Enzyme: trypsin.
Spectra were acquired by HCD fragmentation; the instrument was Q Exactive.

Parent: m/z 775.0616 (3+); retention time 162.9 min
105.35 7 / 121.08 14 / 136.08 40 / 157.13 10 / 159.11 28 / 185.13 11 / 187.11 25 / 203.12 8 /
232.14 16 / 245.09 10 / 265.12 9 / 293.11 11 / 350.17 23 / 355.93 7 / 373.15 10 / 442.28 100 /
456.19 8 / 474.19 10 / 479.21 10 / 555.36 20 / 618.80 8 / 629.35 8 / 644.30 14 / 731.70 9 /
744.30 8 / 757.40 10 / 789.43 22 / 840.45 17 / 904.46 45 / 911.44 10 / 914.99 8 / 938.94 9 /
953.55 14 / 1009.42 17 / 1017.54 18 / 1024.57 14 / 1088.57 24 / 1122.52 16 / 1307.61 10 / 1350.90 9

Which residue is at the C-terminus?
Arginine (R)

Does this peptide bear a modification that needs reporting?
Yes, report oxidation on M6 and oxidation on M16.

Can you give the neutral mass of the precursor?
The value is 2322.163 Da, the product of (m/z − 1.00728) and 3.

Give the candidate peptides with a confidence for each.
SVYEPM(+15.99)QTGLIAIDSM(+15.99)IPIGR (0.99)

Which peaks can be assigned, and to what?
imm(Y)	136.08
int(IA-CO)	157.13
a2	159.11
int(IA)	185.13
b2	187.11
y2	232.14
int(PM(+15.99))	245.09
int(YE-CO)	265.12
int(YE)	293.11
b3	350.17
int(PM(+15.99)Q)	373.15
y4	442.28
b4	479.21
y5	555.36
int(PM(+15.99)QTGL)	644.30
y7	789.43
y8-CH4SO	840.45
y8	904.46
b9	1009.42
y9	1017.54
y10	1088.57

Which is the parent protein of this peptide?
ATP synthase subunit alpha, chloroplastic (atpA, Q6YXK3), residues 142 to 162.

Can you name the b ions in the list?
b2, b3, b4 and b9.

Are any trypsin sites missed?
There are none.